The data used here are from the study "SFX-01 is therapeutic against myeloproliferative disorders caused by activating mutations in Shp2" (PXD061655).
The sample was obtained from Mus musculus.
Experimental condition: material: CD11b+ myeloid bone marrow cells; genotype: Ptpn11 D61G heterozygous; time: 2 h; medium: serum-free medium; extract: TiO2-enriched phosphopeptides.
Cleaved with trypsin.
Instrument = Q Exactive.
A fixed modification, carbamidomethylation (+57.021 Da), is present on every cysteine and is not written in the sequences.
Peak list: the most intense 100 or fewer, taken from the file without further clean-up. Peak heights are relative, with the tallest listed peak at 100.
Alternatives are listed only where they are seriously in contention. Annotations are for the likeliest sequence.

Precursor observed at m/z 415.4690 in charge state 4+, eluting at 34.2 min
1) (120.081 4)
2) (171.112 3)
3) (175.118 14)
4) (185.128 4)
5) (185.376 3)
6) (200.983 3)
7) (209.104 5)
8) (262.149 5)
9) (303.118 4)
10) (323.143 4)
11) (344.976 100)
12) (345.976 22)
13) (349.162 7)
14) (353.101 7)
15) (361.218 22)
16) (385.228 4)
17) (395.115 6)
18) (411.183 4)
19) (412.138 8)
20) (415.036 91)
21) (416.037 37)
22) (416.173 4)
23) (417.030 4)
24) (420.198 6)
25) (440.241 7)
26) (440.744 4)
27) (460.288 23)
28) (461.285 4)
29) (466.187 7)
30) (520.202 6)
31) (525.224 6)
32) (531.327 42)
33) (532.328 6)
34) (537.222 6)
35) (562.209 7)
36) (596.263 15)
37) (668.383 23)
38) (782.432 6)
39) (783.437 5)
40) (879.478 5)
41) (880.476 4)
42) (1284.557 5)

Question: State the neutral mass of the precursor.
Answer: Result 1657.847 Da; calc: (m/z − 1.00728) × 4.

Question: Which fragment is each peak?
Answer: [(171.112, "int(AV)"), (175.118, "y1"), (185.128, "int(LA)"), (209.104, "int(HA)"), (262.149, "y2"), (323.143, "int(NHA)"), (349.162, "int(PNH)"), (361.218, "y3"), (395.115, "b3-NH3"), (411.183, "int(CHL)"), (412.138, "b3"), (420.198, "int(APNH)"), (440.241, "y8^2"), (440.744, "y8^2 iso1"), (460.288, "y4"), (525.224, "b4"), (531.327, "y5"), (532.328, "y5 iso1"), (596.263, "b5"), (668.383, "y6"), (782.432, "y7"), (783.437, "y7 iso1"), (879.478, "y8"), (880.476, "y8 iso1")]

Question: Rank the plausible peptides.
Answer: NCHLAIAPNHAVVSR (prob. 99%)